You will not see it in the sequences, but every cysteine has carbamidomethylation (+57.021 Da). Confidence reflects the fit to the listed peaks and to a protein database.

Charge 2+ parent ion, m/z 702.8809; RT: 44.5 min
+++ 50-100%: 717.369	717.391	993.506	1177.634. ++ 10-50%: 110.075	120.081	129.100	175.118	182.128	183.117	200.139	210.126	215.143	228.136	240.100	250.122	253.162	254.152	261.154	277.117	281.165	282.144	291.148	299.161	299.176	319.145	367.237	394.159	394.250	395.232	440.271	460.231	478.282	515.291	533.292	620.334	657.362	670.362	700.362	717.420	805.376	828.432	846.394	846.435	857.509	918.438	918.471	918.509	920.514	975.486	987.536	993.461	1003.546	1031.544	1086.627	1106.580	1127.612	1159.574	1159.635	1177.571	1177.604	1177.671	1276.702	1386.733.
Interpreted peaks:
imm(F) 120.081
y1 175.118
a2 200.139
b2-H2O 210.126
b2 228.136
b3-H2O 281.165
b3-NH3 282.144
b3 299.176
b4-H2O 394.250
b4-NH3 395.232
y5-H2O 515.291
y6 620.334
b6-H2O 670.362
y7-NH3 700.362
y7 717.391
y8-H2O 828.432
y8 846.435
y9-H2O 975.486
y9 993.506
y10 1106.580
y11-H2O 1159.635
y11 1177.634
y12 1276.702
Best match: QVAIFEPSGSTLR (confidence 0.99)
PTMs: none; Error: +4.5 ppm; Intensity explained: 48%; Bonds covered: 8 of 12; Protein: Intraflagellar transport protein 140 homolog (Ift140, E9PY46); Protein's organism: Mus musculus; Observed mass: 1403.747 Da; Order not fixed by the main ion series: S8-L12

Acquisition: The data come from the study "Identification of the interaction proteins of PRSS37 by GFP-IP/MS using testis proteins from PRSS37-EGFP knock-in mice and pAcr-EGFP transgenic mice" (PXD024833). Species of origin: Mus musculus. Digested with trypsin. Measurements were performed with TripleTOF 5600 as the instrument.